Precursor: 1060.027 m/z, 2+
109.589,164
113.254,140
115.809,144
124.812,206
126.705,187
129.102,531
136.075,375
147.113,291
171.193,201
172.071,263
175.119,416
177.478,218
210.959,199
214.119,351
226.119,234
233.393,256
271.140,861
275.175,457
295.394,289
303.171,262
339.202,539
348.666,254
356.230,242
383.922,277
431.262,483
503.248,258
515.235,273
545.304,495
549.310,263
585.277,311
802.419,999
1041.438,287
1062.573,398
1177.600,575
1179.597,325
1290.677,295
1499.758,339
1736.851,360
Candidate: VNGLNDTDIDFIAWNNVAK
Assignment confidence: 99%
Modifications: none; Molecular formula: C94H143N25O31; Calculated mass: 2118.0382 Da; Bond coverage: 9 of 18; Observed mass: 2118.039 Da; Residues the ladder does not order: V1-N2, L4-D8, F11-I12, A13-W14, N16-A18
Peaks accounted for:
109.589,164 unknown
113.254,140 unknown
115.809,144 unknown
124.812,206 unknown
126.705,187 unknown
129.102,531 y_1-18
136.075,375 unknown
147.113,291 y_1
171.193,201 unknown
172.071,263 unknown
175.119,416 unknown
177.478,218 unknown
210.959,199 unknown
214.119,351 b_2
226.119,234 unknown
233.393,256 unknown
271.140,861 b_3
275.175,457 unknown
295.394,289 unknown
303.171,262 unknown
339.202,539 unknown
348.666,254 unknown
356.230,242 unknown
383.922,277 unknown
431.262,483 y_4
503.248,258 unknown
515.235,273 unknown
545.304,495 y_5
549.310,263 unknown
585.277,311 unknown
802.419,999 y_7
1041.438,287 unknown
1062.573,398 y_9
1177.600,575 y_10
1179.597,325 unknown
1290.677,295 y_11
1499.758,339 unknown
1736.851,360 unknown

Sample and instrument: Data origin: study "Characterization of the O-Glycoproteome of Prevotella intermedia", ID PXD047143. The sample is from Prevotella intermedia ATCC 25611 = DSM 20706. The sample: strain: ATCC 25611. Peptides were generated by digestion with trypsin. Analysis was carried out on Orbitrap Fusion Lumos.